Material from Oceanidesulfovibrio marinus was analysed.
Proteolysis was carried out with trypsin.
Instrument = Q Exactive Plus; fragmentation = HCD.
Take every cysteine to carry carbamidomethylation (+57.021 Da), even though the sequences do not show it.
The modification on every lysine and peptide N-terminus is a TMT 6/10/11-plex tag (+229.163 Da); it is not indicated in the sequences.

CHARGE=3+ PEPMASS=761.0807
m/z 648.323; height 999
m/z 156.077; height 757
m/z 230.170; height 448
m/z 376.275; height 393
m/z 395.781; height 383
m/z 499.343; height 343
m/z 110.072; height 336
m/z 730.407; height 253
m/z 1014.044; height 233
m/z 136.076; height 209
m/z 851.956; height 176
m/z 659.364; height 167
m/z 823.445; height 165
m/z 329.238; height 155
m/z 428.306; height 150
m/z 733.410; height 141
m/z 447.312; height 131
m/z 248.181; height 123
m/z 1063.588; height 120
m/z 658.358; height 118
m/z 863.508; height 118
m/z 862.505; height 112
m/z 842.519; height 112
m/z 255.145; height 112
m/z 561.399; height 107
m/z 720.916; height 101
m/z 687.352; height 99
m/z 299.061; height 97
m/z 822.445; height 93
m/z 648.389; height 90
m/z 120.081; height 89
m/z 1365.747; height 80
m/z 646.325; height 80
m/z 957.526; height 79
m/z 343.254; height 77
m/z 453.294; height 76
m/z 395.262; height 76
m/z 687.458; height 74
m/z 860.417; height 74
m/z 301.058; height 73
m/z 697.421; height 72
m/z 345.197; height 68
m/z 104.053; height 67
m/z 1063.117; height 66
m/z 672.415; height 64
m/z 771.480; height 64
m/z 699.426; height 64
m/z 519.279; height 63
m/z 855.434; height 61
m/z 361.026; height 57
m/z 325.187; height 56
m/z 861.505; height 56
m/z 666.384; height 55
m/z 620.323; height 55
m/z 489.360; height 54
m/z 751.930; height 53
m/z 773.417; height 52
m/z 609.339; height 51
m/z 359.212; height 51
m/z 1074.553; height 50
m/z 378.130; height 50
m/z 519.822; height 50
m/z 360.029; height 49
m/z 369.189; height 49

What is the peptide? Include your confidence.
TEADVDKLEWGPLNVH (very high)

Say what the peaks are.
110.072 [immonium H] | 156.077 [y1] | 230.170 [intact tag] | 255.145 [y2] | 325.187 [int PLN] | 369.189 [y3] | 609.339 [b7²⁺] | 646.325 [b4] | 730.407 [b9²⁺] | 823.445 [b10²⁺] | 851.956 [b11²⁺] | 860.417 [b6] | 1014.044 [b14²⁺] | 1063.588 [b15²⁺]

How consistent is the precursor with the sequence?
We calculate m/z 761.0791, so the error is +2.0 ppm.

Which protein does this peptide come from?
4Fe-4S dicluster domain-containing protein (DQK91_21730, A0A6P1ZAH7), residues 40 to 55.

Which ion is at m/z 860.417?
The identity of the m/z 860.417 peak is b6: the first 6 residues (TEADVD), charge 1+.